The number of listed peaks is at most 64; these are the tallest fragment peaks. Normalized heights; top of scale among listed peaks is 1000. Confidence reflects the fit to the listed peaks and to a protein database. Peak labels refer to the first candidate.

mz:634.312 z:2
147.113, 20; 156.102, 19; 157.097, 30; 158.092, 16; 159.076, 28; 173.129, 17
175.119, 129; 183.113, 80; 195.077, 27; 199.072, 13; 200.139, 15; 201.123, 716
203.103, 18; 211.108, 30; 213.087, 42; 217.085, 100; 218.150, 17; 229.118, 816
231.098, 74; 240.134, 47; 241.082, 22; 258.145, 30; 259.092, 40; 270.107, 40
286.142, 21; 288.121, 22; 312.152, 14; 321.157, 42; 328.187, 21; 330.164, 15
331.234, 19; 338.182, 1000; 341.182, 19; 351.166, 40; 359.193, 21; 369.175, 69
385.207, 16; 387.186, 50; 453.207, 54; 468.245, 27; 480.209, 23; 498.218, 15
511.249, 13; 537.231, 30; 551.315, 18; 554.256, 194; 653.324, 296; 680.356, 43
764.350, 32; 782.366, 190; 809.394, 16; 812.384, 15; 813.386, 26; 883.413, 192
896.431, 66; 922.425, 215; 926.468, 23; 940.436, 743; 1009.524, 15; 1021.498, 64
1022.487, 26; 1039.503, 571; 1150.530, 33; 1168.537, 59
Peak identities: 175.119 -> y(1), 338.182 -> y(2), 453.207 -> y(3), 554.256 -> y(4), 653.324 -> y(5), 782.366 -> y(6), 883.413 -> y(7), 940.436 -> y(8), 1039.503 -> y(9), 1168.537 -> y(10), 229.118 -> b(2), 328.187 -> b(3), 385.207 -> b(4), 158.092 -> y(1)-17, 321.157 -> y(2)-17, 537.231 -> y(4)-17, 764.350 -> y(6)-18, 922.425 -> y(8)-18, 1021.498 -> y(9)-18, 511.249 -> y(9)-18^2, 1150.530 -> y(10)-18, 211.108 -> b(2)-18, 468.245 -> b(5)-18, 201.123 -> a(2), 157.097 -> int VG, 159.076 -> int GT, 203.103 -> int TE-28, 213.087 -> int TE-18, 231.098 -> int TE, 240.134 -> int VGT-18, 258.145 -> int VGT, 270.107 -> int GTE-18, 286.142 -> int EVG, 288.121 -> int GTE, 312.152 -> int TEV-18, 330.164 -> int TEV, 387.186 -> int EVGT
Candidate peptides:
#1 VEVGTEVTDYR (99%)
Modified residues: none | Chemical formula: C54H86N14O21 | Cleavages seen: 10 of 10 | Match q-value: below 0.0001 | From protein: Acetyl-CoA carboxylase 1 (ACACA, Q13085) | Residues: 1410-1420 | Organism: Homo sapiens | Order taken from the database: none

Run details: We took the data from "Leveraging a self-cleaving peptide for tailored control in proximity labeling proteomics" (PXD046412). The sample was prepared from Homo sapiens. Sample conditions: material: cells; extract: streptavidin pull-down of biotinylated proteins. The proteins were cleaved with trypsin. Mass spectrometer: Q Exactive HF. Charge deconvolution was applied to those fragments whose charge was readable.